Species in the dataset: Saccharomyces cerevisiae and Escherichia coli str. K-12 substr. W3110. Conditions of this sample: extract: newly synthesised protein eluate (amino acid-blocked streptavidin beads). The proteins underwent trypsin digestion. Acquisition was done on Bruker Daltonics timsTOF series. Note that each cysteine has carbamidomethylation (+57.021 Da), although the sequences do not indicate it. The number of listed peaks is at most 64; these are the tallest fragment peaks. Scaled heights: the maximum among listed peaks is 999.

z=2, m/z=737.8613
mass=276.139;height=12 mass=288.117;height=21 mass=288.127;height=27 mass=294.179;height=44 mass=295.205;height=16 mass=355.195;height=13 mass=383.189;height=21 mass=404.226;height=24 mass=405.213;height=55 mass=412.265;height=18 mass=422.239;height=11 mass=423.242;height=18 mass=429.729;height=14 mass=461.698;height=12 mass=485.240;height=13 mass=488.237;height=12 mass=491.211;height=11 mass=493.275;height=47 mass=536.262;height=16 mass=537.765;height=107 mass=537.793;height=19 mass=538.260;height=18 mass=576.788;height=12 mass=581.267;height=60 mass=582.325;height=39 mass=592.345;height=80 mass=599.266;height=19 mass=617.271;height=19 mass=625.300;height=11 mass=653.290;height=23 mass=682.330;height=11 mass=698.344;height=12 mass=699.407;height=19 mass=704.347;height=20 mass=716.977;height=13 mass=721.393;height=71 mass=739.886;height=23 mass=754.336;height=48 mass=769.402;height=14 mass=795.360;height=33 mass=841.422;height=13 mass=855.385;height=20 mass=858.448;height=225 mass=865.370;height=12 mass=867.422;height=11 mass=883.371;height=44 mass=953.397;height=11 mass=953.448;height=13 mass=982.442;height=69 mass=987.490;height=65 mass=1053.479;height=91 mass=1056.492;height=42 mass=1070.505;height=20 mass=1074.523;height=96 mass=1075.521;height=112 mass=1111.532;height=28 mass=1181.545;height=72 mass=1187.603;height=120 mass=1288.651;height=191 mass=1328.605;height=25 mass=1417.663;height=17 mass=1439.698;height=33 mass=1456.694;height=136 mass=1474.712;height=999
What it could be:
1. GETLSEHEVAQFK (99%)
Mods: none
Elemental formula: C64H99N17O23
Calculated monoisotopic mass: 1473.7100 Da
Backbone bonds with an ion: 11 of 12
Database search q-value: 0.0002
Species: Escherichia coli
Neutral mass: 1473.708 Da
Identified fragments: 288.12 b3, 294.18 y2, 383.19 b4-H2O, 404.23 y3-H2O, 405.21 y3-NH3, 422.24 y3, 429.73 y7^2, 485.24 y8-H2O^2, 488.24 b5, 493.28 y4, 537.77 y9^2, 592.35 y5, 599.27 b6-H2O, 617.27 b6, 721.39 y6, 754.34 b7, 841.42 y7-NH3, 855.39 a8, 858.45 y7, 865.37 b8-H2O, 883.37 b8, 982.44 b9, 987.49 y8, 1053.48 b10, 1056.49 y9-H2O, 1074.52 y9, 1075.52 y9 13C, 1181.55 b11, 1187.60 y10, 1288.65 y11, 1328.61 b12, 1474.71 precursor